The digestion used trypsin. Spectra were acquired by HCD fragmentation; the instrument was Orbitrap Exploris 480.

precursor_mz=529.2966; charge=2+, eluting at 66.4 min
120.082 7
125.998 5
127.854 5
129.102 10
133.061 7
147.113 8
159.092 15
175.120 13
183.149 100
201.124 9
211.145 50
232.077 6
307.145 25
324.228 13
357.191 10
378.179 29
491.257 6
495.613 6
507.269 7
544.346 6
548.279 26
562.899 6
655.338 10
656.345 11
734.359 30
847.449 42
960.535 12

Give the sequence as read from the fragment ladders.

Precursor: m/z 529.2966; charge: 2+; neutral mass: 1056.579 Da.

Take water plus a proton (19.018) as the start and read the y series from the C-terminus:
y1 147.113: +128.095 = K
y2 307.145: +160.032 = C(+57.02)
y3 378.179: +71.034 = A
y4 491.257: +113.078 = L/I
y5 548.279: +57.022 = G
y6 734.359: +186.080 = W
y7 847.449: +113.090 = L/I
y8 960.535: +113.086 = L/I
From the last y ion to the whole peptide (MH+): 97.05 = P

b series, N-terminal residue first, counted from a proton (1.007):
b2 211.145: +210.138 = perhaps L/I + P (order unknown)
b3 324.228: +113.083 = L/I

matched_peptide = PILWGLAC(+57.02)K; calculated_mass = 1056.579 Da. The ladders do not distinguish L from I.

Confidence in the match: near certain, 99%
Peak assignments: 147.113 -> y_1 +K | 307.145 -> y_2 +C(+57.02) | 378.179 -> y_3 +A | 491.257 -> y_4 +L | 548.279 -> y_5 +G | 734.359 -> y_6 +W | 847.449 -> y_7 +L | 960.535 -> y_8 +I | 211.145 -> b_2 +PI | 324.228 -> b_3 +L | 129.102 -> y_1-H2O | 183.149 -> a_2 | 232.077 -> internal AC(+57.02) | 357.191 -> internal LWG | 159.092 -> immonium W